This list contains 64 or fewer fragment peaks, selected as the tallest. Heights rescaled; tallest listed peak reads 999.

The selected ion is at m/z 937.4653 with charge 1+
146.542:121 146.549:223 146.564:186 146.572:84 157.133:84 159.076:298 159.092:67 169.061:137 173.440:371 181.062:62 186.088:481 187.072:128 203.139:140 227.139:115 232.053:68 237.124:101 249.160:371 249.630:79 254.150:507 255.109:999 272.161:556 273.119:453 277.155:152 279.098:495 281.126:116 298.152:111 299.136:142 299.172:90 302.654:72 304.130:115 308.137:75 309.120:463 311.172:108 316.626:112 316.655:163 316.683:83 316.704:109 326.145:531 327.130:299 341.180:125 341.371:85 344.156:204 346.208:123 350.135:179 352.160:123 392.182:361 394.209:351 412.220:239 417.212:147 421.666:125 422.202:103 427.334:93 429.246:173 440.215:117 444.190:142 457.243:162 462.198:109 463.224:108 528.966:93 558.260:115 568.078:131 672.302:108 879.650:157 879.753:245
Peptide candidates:
* GQSALYDAL, confident, 98%
Modified residues: none
Elemental formula: C41H64N10O15
Calculated monoisotopic mass: 936.4553 Da
Bond coverage: 5 of 8
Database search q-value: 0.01
Precursor neutral mass: 936.458 Da
Assigned peaks: 186.088 = b2; 203.139 = y2; 273.119 = b3; 326.145 = b4-H2O; 327.130 = b4-NH3; 344.156 = b4; 429.246 = a5; 440.215 = b5-NH3; 457.243 = b5; 463.224 = y4-H2O

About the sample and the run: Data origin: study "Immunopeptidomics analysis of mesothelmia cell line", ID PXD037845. Derived from Homo sapiens. There was no protease digestion in this experiment. Instrument: Orbitrap Fusion.